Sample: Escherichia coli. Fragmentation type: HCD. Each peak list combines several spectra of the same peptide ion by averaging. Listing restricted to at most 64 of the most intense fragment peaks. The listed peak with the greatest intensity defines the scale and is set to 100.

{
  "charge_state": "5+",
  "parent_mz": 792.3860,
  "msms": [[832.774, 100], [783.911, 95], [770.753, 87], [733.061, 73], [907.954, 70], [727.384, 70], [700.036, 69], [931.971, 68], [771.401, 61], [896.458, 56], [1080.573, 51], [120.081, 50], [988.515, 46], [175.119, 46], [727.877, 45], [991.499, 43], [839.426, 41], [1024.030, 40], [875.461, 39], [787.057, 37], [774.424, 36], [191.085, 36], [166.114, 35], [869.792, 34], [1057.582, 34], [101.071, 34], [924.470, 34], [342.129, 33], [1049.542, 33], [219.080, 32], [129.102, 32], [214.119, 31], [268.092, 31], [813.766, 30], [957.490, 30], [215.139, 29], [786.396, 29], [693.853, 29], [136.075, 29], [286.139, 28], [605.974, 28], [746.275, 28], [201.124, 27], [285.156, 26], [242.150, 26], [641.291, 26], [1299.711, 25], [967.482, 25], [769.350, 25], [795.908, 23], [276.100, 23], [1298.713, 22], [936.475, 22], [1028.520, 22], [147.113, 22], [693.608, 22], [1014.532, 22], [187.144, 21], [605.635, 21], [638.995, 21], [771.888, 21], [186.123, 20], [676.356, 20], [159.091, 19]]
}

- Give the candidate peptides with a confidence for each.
  M[+15.9949]APEDWLQAEM[+15.9949]QGEIVALVHSHPGGLPWLSEADRR
P(correct): 98%

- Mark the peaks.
  y(1) 175.119
y(2)++ 166.114
y(13)++ 727.384
y(14)++ 795.908
y(15)++ 839.426
y(16)++ 907.954
y(16)+++ 605.635
y(17)++ 957.490
y(18)+++ 676.356
y(19)++ 1049.542
y(19)+++ 700.036
y(20)+++ 733.061
y(21)+++ 770.753
y(22)+++ 813.766
y(23)+++ 832.774
y(24)+++ 875.461
y(25)+++ 924.470
y(26)+++ 967.482
b(2) 219.080
b(6) 746.275
a(2) 191.085
internal LS 201.124
internal LQ 242.150
internal M[+15.9949]Q 276.100
internal PED 342.129
internal PEDWL 641.291
internal PEDWLQ 769.350
Q immonium 101.071
W immonium 159.091
y(16)+++ isotope 605.974
y(13)++ isotope 727.877

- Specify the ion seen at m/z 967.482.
  Peak at m/z 967.482, assigned y(26)+++: the last 26 residues (EMQGEIVALVHSHPGGLPWLSEADRR), charge 3+.

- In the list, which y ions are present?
  y1, y2, y13, y14, y15, y16, y17, y18, y19, y20, y21, y22, y23, y24, y25 and y26.